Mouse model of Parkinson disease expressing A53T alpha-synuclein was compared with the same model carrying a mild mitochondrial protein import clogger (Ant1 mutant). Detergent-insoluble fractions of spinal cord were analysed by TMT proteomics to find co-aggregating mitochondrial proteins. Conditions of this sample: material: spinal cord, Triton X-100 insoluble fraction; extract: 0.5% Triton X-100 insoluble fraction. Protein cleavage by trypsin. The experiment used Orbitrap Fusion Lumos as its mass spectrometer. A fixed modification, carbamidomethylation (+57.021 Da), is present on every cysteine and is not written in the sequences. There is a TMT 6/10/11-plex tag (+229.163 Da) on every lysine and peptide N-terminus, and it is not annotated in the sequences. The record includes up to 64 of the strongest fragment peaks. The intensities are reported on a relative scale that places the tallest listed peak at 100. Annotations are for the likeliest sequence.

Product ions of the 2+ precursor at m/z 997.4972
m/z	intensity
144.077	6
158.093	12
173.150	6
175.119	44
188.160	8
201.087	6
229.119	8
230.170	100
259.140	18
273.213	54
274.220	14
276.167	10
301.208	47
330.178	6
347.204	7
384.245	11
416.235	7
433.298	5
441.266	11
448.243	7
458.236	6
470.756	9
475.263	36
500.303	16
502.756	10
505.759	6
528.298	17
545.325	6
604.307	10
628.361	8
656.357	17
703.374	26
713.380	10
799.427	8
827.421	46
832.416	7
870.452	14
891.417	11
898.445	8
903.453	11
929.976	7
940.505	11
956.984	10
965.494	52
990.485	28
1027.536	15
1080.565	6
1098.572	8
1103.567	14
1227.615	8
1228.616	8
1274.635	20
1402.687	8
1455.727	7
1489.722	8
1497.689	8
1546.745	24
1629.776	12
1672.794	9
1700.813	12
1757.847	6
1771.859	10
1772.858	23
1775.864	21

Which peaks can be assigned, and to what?
158.093 (y_1-NH3+), 175.119 (y_1+), 201.087 (int(AE)), 229.119 (int(EV)), 230.170 (cleaved tag), 259.140 (y_2-NH3+), 273.213 (a_1+), 276.167 (y_2+), 301.208 (b_1+), 330.178 (y_3-NH3+), 347.204 (y_3+), 384.245 (b_2-CH4SO+), 441.266 (b_3-CH4SO+), 448.243 (b_2+), 458.236 (y_4-NH3+), 475.263 (y_4+), 528.298 (b_4-CH4SO+), 604.307 (y_5+), 656.357 (b_5-CH4SO+), 703.374 (y_6+), 713.380 (b_6-CH4SO+), 827.421 (b_7-CH4SO+), 832.416 (y_7+), 891.417 (b_7+), 903.453 (y_8+), 940.505 (b_8-CH4SO+), 965.494 (precursor-CH4SO++), 990.485 (y_9+), 1027.536 (b_9-CH4SO+), 1098.572 (b_10-CH4SO+), 1103.567 (y_10+), 1227.615 (b_11-CH4SO+), 1228.616 (b_11-CH4SO+ isotope), 1274.635 (y_12+), 1402.687 (y_13+), 1455.727 (b_13-CH4SO+), 1489.722 (y_14+), 1546.745 (y_15+), 1629.776 (b_14-H2O+), 1700.813 (b_15-H2O+)

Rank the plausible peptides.
1) AM[Oxidation]GSQGNLSAEVEQATR | 99%

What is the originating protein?
V-type proton ATPase subunit G 2 (Atp6v1g2, Q9WTT4), residues 62 to 78.